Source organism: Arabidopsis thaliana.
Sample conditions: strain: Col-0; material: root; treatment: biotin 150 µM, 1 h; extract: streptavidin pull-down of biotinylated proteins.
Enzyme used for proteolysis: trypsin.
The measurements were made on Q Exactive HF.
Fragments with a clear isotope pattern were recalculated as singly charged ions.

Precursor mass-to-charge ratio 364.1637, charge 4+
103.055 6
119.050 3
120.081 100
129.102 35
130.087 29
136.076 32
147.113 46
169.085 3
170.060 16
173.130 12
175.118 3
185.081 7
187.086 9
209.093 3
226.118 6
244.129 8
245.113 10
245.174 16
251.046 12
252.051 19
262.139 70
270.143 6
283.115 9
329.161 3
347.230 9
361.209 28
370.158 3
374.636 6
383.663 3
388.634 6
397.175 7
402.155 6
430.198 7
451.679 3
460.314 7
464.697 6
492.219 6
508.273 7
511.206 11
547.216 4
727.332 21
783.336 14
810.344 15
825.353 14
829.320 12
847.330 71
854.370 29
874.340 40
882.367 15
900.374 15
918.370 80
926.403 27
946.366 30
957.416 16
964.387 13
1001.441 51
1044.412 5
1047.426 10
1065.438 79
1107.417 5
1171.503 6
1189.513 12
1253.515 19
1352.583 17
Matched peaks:
147.11,y1
262.14,y2
361.21,y3
508.27,y4
1253.52,y10
1352.58,y11
946.37,b8
129.10,y1-H2O
130.09,y1-NH3
244.13,y2-H2O
245.11,y2-NH3
1189.51,y10-CH4SO
882.37,b8-CH4SO
173.13,a2
918.37,a8
120.08,immonium F
Leading candidate: TVM[+15.9949]ENFVAFVDK and a calcium ion in place of two protons (+37.947 Da), position not fixed by the fragments (confidence 90%)
Organism: Bos taurus
Measured neutral mass: 1452.626 Da